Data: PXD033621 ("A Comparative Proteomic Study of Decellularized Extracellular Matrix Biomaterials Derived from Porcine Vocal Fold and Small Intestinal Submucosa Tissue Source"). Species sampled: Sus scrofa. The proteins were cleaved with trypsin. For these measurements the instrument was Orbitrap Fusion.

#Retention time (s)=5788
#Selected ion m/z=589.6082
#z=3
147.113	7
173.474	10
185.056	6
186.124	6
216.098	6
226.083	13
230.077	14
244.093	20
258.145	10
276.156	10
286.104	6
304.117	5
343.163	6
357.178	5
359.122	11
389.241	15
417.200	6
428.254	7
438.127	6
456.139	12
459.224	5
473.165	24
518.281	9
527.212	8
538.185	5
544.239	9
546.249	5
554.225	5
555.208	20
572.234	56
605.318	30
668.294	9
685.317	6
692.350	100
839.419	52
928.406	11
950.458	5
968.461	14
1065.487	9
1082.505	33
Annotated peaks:
147.113 → y1
276.156 → y2
389.241 → y3
518.281 → y4
605.318 → y5
692.350 → y6
839.419 → y7
968.461 → y8
1082.505 → y9
230.077 → b2
359.122 → b3
473.165 → b4
572.234 → b5
685.317 → b6
928.406 → b8
258.145 → y2-H2O
950.458 → y8-H2O
1065.487 → y9-NH3
456.139 → b4-NH3
554.225 → b5-H2O
555.208 → b5-NH3
668.294 → b6-NH3
544.239 → a5
216.098 → NE-CO internal
226.083 → NE-H2O internal
244.093 → NE internal
286.104 → SSE-H2O internal
304.117 → SSE internal
343.163 → ENV internal
357.178 → INE internal
417.200 → SSEL internal
Peptide: DNENVINEFSSELEK
Probability: 0.99
Mods: none | Molecular formula: C74H115N19O31 | Precursor error: +1.2 ppm | Backbone bonds with an ion: 13 of 14 | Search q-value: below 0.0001 | Order not shown by the fragments: D1-N2